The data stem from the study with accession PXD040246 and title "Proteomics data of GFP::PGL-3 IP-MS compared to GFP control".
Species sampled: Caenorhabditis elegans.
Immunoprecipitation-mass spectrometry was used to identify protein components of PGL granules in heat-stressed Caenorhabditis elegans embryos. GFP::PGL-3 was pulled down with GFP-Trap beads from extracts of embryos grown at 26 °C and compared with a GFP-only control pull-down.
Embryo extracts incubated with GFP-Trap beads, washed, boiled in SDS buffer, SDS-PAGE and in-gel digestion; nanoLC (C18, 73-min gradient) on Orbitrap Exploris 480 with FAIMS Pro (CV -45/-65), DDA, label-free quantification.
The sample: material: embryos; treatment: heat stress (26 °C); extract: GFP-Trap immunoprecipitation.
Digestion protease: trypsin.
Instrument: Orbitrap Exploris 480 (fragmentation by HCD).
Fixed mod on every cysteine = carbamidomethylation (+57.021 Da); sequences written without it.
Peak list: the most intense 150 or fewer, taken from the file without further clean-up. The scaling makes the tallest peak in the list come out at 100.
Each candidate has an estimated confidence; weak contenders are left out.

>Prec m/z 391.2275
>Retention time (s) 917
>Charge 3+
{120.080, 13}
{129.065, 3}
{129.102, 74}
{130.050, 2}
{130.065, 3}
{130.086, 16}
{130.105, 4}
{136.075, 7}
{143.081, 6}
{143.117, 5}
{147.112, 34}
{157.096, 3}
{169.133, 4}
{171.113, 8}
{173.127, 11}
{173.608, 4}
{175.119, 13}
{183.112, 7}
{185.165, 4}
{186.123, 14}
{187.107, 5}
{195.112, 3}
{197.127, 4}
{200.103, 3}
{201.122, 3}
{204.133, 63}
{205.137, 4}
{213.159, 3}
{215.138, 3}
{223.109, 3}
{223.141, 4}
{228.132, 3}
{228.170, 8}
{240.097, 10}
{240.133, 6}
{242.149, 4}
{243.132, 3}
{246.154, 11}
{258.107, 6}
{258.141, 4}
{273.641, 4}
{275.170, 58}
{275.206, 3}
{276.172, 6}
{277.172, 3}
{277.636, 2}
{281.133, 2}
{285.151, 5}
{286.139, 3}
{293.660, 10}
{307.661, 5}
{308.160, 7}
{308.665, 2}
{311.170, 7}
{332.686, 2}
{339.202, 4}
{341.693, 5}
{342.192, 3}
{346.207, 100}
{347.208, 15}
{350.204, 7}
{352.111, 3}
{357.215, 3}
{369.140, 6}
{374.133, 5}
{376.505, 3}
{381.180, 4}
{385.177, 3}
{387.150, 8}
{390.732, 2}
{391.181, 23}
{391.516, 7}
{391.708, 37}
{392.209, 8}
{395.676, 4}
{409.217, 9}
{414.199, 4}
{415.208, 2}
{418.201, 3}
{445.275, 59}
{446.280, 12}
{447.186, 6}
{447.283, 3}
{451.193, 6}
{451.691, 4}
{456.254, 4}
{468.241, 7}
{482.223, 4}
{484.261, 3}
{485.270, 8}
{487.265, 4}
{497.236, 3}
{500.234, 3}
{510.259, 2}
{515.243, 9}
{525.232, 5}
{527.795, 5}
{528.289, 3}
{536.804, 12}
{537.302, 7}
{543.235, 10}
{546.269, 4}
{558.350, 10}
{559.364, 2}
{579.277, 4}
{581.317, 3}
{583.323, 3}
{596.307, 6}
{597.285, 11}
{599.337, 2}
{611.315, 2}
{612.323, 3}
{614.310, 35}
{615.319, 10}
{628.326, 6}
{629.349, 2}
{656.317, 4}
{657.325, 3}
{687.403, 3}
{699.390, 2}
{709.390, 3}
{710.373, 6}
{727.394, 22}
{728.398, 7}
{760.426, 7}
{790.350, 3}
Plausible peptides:
  VKEQELVAAGK: confident, 99%
Molecular formula: C51H90N14O17 | Share of listed intensity explained: 65% | Bond coverage: 10 of 10 | Protein: Ribosome-binding protein 1 (tcc-1, Q9GRZ9) | Protein positions: 259-269 | Organism: Caenorhabditis elegans | Precursor neutral mass: 1170.661 Da | Stretches of unproven order: none
Peak assignments: 129.065 [internal-AG]; 129.102 [y1-H2O+]; 130.086 [y1-NH3+]; 143.081 [internal-AA]; 143.117 [internal-VA-CO]; 147.112 [y1+]; 171.113 [internal-VA]; 173.608 [y4++]; 185.165 [internal-LV-CO]; 186.123 [y2-H2O+]; 187.107 [y2-NH3+]; 200.103 [internal-AAG]; 204.133 [y2+]; 205.137 [y2+ M+1]; 213.159 [internal-LV]; 215.138 [internal-EL-CO]; 223.141 [y5++]; 228.170 [b2+]; 240.097 [internal-EQ-H2O]; 242.149 [internal-VAA]; 243.132 [internal-EL]; 258.107 [internal-EQ]; 258.141 [y3-NH3+]; 275.170 [y3+]; 276.172 [y3+ M+1]; 307.661 [b5++]; 339.202 [b3-H2O+]; 346.207 [y4+]; 347.208 [y4+ M+1]; 357.215 [b3+]; 369.140 [internal-EQE-H2O]; 387.150 [internal-EQE]; 445.275 [y5+]; 446.280 [y5+ M+1]; 447.283 [y5+ M+2]; 468.241 [b4-NH3+]; 485.270 [b4+]; 500.234 [internal-EQEL]; 515.243 [internal-KEQE]; 527.795 [y10-H2O++]; 528.289 [y10-NH3++]; 536.804 [y10++]; 537.302 [y10++ M+1]; 596.307 [b5-H2O+]; 597.285 [b5-NH3+]; 614.310 [b5+]; 615.319 [b5+ M+1]; 687.403 [y7+]; 709.390 [b6-H2O+]; 710.373 [b6-NH3+]; 727.394 [b6+]; 728.398 [b6+ M+1]